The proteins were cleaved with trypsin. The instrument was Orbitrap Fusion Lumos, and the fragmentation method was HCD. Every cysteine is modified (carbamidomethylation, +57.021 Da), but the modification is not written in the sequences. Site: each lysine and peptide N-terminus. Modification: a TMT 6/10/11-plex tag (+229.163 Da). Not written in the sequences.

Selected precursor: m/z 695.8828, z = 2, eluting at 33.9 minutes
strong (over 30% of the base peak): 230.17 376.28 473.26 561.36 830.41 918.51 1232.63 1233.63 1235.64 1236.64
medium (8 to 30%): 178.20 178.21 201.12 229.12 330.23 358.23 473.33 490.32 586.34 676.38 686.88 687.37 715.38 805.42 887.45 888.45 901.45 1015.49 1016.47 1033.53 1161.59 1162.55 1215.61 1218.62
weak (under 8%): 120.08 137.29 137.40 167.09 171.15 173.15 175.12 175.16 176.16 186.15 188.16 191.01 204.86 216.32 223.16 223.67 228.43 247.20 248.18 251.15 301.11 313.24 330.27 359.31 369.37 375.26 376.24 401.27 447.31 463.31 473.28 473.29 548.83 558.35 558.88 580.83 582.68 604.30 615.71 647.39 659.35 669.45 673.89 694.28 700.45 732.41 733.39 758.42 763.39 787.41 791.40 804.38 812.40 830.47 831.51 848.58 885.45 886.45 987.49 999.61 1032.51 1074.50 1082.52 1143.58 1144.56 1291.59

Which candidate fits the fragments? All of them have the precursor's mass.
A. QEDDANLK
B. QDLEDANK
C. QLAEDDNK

B

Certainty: very strong, 99%
Fragment matches: 201.12: internal DL-CO | 229.12: internal DL | 230.17: intact tag | 301.11: internal DAN | 330.23: a1 | 358.23: b1 | 376.28: y1 | 473.26: b2 | 473.29: y2-NH3 | 490.32: y2 | 558.35: a3 | 561.36: y3 | 586.34: b3 | 659.35: y4-NH3 | 676.38: y4 | 686.88: p-H2O^2 | 687.37: p-NH3^2 | 715.38: b4 | 787.41: y5-H2O | 805.42: y5 | 812.40: b5-H2O | 830.41: b5 | 901.45: b6 | 918.51: y6 | 987.49: a7 | 1015.49: b7 | 1033.53: y7